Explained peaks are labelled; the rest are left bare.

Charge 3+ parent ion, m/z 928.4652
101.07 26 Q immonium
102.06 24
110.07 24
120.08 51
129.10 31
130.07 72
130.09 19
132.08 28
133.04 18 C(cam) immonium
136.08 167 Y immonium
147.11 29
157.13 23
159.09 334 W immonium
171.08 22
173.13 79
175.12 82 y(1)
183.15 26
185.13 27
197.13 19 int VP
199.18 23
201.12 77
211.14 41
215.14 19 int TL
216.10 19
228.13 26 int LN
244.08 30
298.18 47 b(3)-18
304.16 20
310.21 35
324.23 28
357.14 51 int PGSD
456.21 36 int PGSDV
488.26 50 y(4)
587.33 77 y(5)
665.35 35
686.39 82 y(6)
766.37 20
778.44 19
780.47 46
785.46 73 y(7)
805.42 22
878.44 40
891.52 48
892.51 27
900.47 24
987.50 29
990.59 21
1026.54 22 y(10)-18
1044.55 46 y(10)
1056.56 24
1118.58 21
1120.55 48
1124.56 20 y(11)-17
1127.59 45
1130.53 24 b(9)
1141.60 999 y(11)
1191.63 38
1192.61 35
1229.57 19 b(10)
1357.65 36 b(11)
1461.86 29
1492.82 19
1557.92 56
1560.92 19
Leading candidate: TTLLNYC[Carbamidomethyl]TYVQWVPGSDVVVAQNR 0.98
Bond coverage: 10 of 23; Protein match: IFT80/172/WDR35 TPR domain-containing protein (Tb10.70.6920, Q38CC3); Position in protein: 525-548; Taxon: Trypanosoma brucei; Order not shown by the fragments: T1-Y9, W12-V13, G15-D17, A21-N23

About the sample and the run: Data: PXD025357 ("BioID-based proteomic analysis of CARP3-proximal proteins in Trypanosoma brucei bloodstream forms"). In terms of species, the sample is from Trypanosoma brucei. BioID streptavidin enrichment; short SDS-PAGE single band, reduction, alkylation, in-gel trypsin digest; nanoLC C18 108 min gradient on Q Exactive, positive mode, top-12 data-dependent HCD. Sample details: material: cells; time: bloodstream form. Digestion was done with trypsin. Run on Q Exactive. Peaks come from MaxQuant's processed lists, in which most multiply charged fragments are given as 1+.